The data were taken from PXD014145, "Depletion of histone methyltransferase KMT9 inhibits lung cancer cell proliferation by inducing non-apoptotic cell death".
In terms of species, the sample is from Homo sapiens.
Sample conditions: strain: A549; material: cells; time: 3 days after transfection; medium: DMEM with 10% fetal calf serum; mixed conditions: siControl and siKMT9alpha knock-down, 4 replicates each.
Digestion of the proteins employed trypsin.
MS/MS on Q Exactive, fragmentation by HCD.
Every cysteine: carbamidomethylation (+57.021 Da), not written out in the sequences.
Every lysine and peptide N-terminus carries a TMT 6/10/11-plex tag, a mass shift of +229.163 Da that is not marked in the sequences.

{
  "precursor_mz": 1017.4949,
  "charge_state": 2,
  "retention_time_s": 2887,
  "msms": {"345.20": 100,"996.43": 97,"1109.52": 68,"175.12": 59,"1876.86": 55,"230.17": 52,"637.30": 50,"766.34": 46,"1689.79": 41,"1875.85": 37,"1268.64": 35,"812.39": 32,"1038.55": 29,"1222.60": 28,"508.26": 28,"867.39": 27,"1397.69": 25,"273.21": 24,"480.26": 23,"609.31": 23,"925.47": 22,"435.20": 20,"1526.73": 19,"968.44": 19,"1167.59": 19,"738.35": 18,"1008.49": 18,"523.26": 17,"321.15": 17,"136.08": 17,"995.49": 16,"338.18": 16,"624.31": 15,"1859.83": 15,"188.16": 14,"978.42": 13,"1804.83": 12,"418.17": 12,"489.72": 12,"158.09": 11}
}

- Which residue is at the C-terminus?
  That is arginine (R).

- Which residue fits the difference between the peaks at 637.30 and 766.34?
  The spacing of 129.04 matches glutamate (E), whose residue mass is 129.04.

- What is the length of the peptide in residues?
  A total of 15 residues.

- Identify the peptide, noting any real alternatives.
  DYEETELISTTANYR
Certainty: confident

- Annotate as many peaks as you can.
  175.12 y1 | 338.18 y2 | 523.26 y4 | 624.31 y5 | 812.39 y7 | 925.47 y8 | 1038.55 y9 | 1167.59 y10 | 1268.64 y11 | 1397.69 y12 | 1526.73 y13 | 1689.79 y14 | 345.20 b1 | 508.26 b2 | 637.30 b3 | 766.34 b4 | 867.39 b5 | 996.43 b6 | 1109.52 b7 | 1222.60 b8 | 158.09 y1-17 | 321.15 y2-17 | 435.20 y3-17 | 978.42 b6-18 | 480.26 a2 | 609.31 a3 | 738.35 a4 | 968.44 a6 | 1008.49 precursor-18^2+ | 136.08 imm. Y | 230.17 whole tag

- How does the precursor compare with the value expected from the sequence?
  Using the theoretical m/z of 1017.4969, one obtains an error of -2.0 ppm.